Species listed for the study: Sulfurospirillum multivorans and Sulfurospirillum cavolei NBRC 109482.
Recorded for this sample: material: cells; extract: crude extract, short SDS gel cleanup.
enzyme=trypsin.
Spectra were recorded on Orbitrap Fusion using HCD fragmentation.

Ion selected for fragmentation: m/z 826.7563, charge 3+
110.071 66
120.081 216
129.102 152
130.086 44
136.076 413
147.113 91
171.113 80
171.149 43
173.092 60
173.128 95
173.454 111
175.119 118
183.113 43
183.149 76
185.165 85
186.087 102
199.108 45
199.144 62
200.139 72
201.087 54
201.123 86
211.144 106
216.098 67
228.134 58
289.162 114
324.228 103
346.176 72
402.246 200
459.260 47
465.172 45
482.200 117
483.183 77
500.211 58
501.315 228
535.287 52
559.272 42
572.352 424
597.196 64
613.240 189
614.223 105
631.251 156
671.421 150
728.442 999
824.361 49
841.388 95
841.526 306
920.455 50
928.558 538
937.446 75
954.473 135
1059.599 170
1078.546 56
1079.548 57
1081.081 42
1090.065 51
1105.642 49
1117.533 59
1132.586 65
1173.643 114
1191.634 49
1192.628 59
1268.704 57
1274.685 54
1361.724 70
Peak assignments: y1 (175.119), y2 (289.162), y3 (402.246), y4 (501.315), y5 (572.352), y6 (671.421), y7 (728.442), y8 (841.526), y9 (928.558), y10 (1059.599), y11 (1173.643), y12 (1274.685), y13 (1361.724), b2 (201.087), b5 (500.211), b6 (631.251), b8 (841.388), b9 (954.473), b10 (1117.533), b5-H2O (482.200), b5-NH3 (483.183), b6-H2O (613.240), b6-NH3 (614.223), b8-NH3 (824.361), b9-NH3 (937.446), a2 (173.092), internal LG (171.113), internal SL-CO (173.128), internal SL-H2O (183.113), internal PI-CO (183.149), internal AN (186.087), internal LN-CO (200.139), internal SL (201.123), internal PI (211.144), internal TN (216.098), internal LN (228.134), internal PIL (324.228), immonium Y (136.076)
Rank 1: EAANNMPILYSTNMSLGVAVLNR
Posterior probability: 0.99
Mods: none
Theoretical neutral mass: 2477.2407 Da
Precursor error: +2.6 ppm
Backbone bonds with an ion: 18 of 22
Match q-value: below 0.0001
Organism: Sulfurospirillum multivorans